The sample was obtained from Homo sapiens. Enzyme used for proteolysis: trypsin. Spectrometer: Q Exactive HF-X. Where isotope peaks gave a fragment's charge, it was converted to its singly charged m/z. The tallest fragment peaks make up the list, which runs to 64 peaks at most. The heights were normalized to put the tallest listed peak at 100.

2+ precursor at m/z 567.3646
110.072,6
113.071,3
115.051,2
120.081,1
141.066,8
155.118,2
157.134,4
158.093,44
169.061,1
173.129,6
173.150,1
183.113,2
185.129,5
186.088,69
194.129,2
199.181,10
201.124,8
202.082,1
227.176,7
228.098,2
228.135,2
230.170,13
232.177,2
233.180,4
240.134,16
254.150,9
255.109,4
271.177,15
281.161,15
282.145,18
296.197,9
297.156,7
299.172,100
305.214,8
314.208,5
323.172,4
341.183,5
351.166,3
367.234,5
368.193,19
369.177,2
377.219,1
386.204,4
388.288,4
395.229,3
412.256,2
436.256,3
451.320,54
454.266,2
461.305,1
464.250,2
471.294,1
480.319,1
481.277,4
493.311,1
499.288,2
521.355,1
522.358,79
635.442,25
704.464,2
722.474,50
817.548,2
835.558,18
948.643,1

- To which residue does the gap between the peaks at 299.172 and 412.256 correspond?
  A residue mass of 113.084, that of leucine or isoleucine (L/I), matches the observed gap of 113.084.

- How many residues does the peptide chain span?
  Its length is 8 residues.

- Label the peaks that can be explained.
  451.320 y1 +K[+304.2071]
522.358 y2 +A
635.442 y3 +L
722.474 y4 +S
835.558 y5 +L
948.643 y6 +L
186.088 b2 +NA
299.172 b3 +L
412.256 b4 +L
499.288 b5 +S
704.464 y4-H2O
817.548 y5-H2O
169.061 b2-NH3
281.161 b3-H2O
282.145 b3-NH3
395.229 b4-NH3
481.277 b5-H2O
158.093 a2
271.177 a3
471.294 a5
157.134 int. AL-CO
173.129 int. LS-CO
183.113 int. LS-H2O
185.129 int. AL
199.181 int. LL-CO
201.124 int. LS
227.176 int. LL
296.197 int. LLS-H2O
314.208 int. LLS
305.214 tag ion

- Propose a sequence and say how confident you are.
  NALLSLAK[+304.2071]
P(correct): 0.99